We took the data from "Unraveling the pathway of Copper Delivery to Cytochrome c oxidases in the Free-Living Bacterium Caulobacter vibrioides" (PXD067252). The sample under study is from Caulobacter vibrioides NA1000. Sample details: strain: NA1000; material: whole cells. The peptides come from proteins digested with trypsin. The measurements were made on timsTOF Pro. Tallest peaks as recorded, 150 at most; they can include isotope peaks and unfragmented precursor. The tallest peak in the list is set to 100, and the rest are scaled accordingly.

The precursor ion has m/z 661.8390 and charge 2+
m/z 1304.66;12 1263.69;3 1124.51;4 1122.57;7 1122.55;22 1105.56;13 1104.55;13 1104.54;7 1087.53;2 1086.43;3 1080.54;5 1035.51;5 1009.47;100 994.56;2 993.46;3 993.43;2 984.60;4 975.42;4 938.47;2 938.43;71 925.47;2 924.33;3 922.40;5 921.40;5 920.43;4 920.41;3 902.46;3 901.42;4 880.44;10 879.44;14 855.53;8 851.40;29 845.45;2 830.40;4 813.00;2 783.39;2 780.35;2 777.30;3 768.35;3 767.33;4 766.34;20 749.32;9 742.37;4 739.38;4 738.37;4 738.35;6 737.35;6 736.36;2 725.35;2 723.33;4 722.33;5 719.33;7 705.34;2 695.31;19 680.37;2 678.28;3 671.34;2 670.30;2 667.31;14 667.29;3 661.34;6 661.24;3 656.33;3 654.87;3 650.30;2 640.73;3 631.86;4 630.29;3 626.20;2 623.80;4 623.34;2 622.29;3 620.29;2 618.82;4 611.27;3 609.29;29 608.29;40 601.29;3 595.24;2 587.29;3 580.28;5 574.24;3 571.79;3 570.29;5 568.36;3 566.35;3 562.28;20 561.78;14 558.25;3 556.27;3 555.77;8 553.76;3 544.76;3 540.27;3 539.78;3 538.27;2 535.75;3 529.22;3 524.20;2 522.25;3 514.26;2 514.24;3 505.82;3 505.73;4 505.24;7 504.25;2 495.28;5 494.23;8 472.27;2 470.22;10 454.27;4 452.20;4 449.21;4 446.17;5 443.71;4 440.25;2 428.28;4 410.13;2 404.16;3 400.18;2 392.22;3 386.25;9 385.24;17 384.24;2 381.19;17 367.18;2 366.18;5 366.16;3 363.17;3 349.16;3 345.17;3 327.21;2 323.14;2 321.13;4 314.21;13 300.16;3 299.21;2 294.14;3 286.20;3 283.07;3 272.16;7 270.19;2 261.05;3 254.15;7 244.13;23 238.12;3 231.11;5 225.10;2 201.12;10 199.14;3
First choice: SILASNQDLHPQ
Confidence: 99%
Modified residues: none
Molecular formula: C56H91N17O20
Calculated mass: 1321.6626 Da
Precursor mass error: +0.6 ppm
Backbone bonds with an ion: 7 of 11
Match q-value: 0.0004
Protein match: Inositol-1-monophosphatase (suhB, Q9A3D5)
Protein positions: 237-248
Observed mass: 1321.663 Da
Termini: one end was not made by the enzyme
Stretches of unproven order: S1-I2, Q7-L9, P11-Q12
Assigned peaks: b2 201.12, y2 244.13, internal-LAS-18 254.15, internal-LAS 272.16, b3 314.21, y3-18 363.17, y3 381.19, b4 385.24, b4 iso1 386.25, b5-18 454.27, b5 472.27, internal-QDLH 494.23, y9(2+) 505.24, y9(2+) iso1 505.73, b10(2+) 540.27, y10(2+) 561.78, y10(2+) iso1 562.28, b11-17(2+) 580.28, y6-18 719.33, y6 737.35, y7 851.40, y8-18 920.43, y8-17 921.40, y8-17 iso1 922.40, b9-17 925.47, y8 938.43, y9 1009.47, y10-18 1104.54, y10 1122.55